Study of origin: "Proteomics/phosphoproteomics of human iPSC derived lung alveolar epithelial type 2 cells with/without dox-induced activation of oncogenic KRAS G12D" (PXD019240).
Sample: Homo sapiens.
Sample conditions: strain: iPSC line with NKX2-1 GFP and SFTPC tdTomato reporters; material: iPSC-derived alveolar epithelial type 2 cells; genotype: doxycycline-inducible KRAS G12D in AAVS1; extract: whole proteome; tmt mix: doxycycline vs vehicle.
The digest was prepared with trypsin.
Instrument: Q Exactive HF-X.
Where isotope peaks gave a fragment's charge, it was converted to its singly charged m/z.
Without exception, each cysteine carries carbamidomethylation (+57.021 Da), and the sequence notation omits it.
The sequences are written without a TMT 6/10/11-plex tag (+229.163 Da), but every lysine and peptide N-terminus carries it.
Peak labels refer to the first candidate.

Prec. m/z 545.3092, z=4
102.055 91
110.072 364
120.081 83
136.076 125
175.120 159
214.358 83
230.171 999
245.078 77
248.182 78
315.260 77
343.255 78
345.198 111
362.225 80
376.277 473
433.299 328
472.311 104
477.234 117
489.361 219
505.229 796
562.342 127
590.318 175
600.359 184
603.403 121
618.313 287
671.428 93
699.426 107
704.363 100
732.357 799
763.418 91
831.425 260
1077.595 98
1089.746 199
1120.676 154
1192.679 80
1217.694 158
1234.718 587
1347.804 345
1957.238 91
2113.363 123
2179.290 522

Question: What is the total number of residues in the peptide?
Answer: Its length is 13 residues.

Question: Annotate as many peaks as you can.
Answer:
| m/z | ion |
|---|---|
| 376.28 | y1 |
| 433.30 | y2 |
| 562.34 | y3 |
| 763.42 | y5 |
| 1120.68 | y6 |
| 1234.72 | y7 |
| 1347.80 | y8 |
| 345.20 | b1 |
| 505.23 | b2 |
| 618.31 | b3 |
| 732.36 | b4 |
| 831.43 | b5 |
| 1217.69 | y7-NH3 |
| 477.23 | a2 |
| 590.32 | a3 |
| 704.36 | a4 |
| 472.31 | internal NK |
| 102.06 | imm. E |
| 230.17 | tag ion |

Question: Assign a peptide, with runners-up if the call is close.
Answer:
1) DCLNVLNKSNEGK	99%

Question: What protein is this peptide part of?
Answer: Prefoldin subunit 5 (PFDN5, Q99471), residues 48 to 60.

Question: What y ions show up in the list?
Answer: y1, y2, y3, y5, y6, y7 and y8.

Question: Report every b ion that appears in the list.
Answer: b1, b2, b3, b4 and b5.

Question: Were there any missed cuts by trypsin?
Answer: 1 found, after K8.